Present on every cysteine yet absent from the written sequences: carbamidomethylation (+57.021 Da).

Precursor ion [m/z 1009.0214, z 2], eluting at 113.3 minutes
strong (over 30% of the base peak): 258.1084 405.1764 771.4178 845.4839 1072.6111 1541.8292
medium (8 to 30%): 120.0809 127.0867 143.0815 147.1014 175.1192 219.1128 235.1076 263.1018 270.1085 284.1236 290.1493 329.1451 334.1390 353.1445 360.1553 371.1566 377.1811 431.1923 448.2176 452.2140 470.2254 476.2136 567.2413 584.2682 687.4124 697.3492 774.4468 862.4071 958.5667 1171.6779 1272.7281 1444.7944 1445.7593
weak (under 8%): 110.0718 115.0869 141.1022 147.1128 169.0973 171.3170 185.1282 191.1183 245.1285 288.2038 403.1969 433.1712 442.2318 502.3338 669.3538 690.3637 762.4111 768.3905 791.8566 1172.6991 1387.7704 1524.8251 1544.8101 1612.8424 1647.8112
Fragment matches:
m/z 175.12: y1 +R
m/z 288.20: y2 +L
m/z 502.33: y4 +TL
m/z 687.41: y6 +GQ
m/z 774.45: y7 +S
m/z 845.48: y8 +A
m/z 958.57: y9 +I
m/z 1072.61: y10 +N
m/z 1171.68: y11 +V
m/z 1272.73: y12 +T
m/z 1541.83: y15 +PGD
m/z 771.42: y15^2+
m/z 143.08: b2 +AA
m/z 258.11: b3 +D
m/z 405.18: b4 +F
m/z 476.21: b5 +A
m/z 762.41: y15-H2O^2+
m/z 115.09: a2
m/z 377.18: a4
m/z 448.22: a5
m/z 141.10: internal-AP-CO
m/z 169.10: internal-AP
m/z 185.13: internal-IA
m/z 191.12: internal-FA-CO
m/z 219.11: internal-FA
m/z 235.11: internal-DF-CO
m/z 263.10: internal-DF
m/z 270.11: internal-PGD
m/z 334.14: internal-ADF
m/z 371.16: internal-PGDT
m/z 431.19: internal-DFAP
m/z 470.23: internal-PGDTV
m/z 584.27: internal-PGDTVN
m/z 120.08: immonium F
Proposed peptide: AADFAPGDTVNIASGQTLLR [0.99]
Specificity: one end was not made by the enzyme

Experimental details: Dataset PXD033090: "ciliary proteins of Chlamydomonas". The sample is from Chlamydomonas reinhardtii. Experimental condition: strain: 21gr (CC-1690, mt+); genotype: wild type; material: cilia. Protein digestion was performed with trypsin. Run on Q Exactive HF, fragmented with HCD.